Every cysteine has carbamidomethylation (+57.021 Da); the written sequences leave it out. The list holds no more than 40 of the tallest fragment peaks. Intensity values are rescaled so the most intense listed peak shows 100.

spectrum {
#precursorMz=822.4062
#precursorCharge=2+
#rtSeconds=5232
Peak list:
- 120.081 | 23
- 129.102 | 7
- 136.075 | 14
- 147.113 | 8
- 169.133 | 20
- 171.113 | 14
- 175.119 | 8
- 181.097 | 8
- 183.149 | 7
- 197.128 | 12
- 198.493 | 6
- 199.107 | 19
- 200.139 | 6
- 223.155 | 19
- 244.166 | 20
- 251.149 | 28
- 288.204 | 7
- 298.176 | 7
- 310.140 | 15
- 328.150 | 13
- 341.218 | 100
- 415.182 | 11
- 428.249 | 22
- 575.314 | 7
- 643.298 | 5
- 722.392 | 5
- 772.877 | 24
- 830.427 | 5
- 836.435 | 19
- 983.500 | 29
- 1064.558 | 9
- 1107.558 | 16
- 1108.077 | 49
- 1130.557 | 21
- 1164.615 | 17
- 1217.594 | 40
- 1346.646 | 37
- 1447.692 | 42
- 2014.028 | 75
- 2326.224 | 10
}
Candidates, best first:
  VPTESFFNFFSPPK (prob. 99%)
Elemental formula: C81H110N16O21
Theoretical neutral mass: 1642.8031 Da
Share of listed intensity explained: 66%
Protein: Nucleosome assembly protein (SMACR_04506, A0A8S9A309)
Protein's organism: Sordaria macrospora
Measured neutral mass: 1642.798 Da
Specificity: one end was not made by the enzyme
Assigned peaks: {"120.081": "F immonium", "129.102": "y1-H2O", "147.113": "y1", "169.133": "a2", "171.113": "int(PT-CO)", "181.097": "int(PT-H2O)", "197.128": "b2", "199.107": "int(PT)", "244.166": "y2", "298.176": "b3", "310.140": "int(PTE-H2O)", "328.150": "int(PTE)", "341.218": "y3", "415.182": "int(PTES)", "428.249": "y4", "575.314": "y5", "643.298": "b6-H2O", "722.392": "y6", "772.877": "y13++", "836.435": "y7", "983.500": "y8", "1130.557": "y9", "1217.594": "y10", "1346.646": "y11", "1447.692": "y12"}

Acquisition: Sample species: Sordaria macrospora. Experimental condition: strain: R19027 (wild type); genotype: wild type; genome: PRJNA391581; material: mycelium; time: 7 days; medium: BMM liquid medium; method: trypsin digestion, pH 8. Digest: trypsin.